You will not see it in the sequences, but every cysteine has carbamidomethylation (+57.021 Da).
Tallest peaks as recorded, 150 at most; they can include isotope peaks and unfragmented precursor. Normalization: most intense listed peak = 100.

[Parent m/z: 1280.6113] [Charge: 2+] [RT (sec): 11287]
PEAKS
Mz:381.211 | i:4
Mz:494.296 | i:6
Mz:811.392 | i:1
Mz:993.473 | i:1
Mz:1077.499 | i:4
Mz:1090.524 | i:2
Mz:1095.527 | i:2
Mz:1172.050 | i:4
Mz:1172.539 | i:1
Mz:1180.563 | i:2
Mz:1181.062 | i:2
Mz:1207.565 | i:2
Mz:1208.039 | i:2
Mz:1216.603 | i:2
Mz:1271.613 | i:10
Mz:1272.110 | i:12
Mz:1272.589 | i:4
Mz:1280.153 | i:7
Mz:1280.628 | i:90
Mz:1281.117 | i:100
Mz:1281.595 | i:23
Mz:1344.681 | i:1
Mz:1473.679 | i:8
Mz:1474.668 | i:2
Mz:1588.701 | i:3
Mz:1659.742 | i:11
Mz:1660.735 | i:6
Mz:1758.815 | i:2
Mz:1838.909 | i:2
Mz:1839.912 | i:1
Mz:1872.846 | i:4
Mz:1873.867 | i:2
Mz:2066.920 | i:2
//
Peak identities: {"381.211": "y3 +YAK", "494.296": "y4 +L", "811.392": "y7 +MAD", "1077.499": "y9 +HE", "1473.679": "y13", "1588.701": "y14 +D", "1659.742": "y15 +A", "1758.815": "y16 +V", "1872.846": "y17 +N", "993.473": "y18^2 +L", "1095.527": "y20^2 +GF", "1180.563": "y22^2 +GL", "2066.920": "b20", "1090.524": "b21^2 +L", "1172.050": "b22^2 +Y", "1207.565": "b23^2 +A", "1271.613": "precursor-18^2", "1181.062": "y22^2 isotope", "1272.110": "precursor-18^2 isotope", "1660.735": "y15 isotope"}
Top candidate: AEGLGFLNVADSATHHEMADLYAK - very high
Calculated monoisotopic mass: 2559.2064 Da | Precursor error: +0.6 ppm | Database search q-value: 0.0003 | From protein: Ribonucleoside-diphosphate reductase (nrdA, Q88NM8) | Order not shown by the fragments: A1-E2, G3-L4, G5-F6, S12-H15, H16-E17, M18-D20

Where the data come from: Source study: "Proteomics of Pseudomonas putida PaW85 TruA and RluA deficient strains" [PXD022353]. Sample species: Pseudomonas putida KT2440. Experimental condition: strain: PaW85 (KT2440 isogenic); material: whole cells; genotype: truA deletion; medium: M9 glucose + casamino acids; time: mid-log phase. Digestion protease: trypsin. MS/MS acquired on LTQ Orbitrap XL.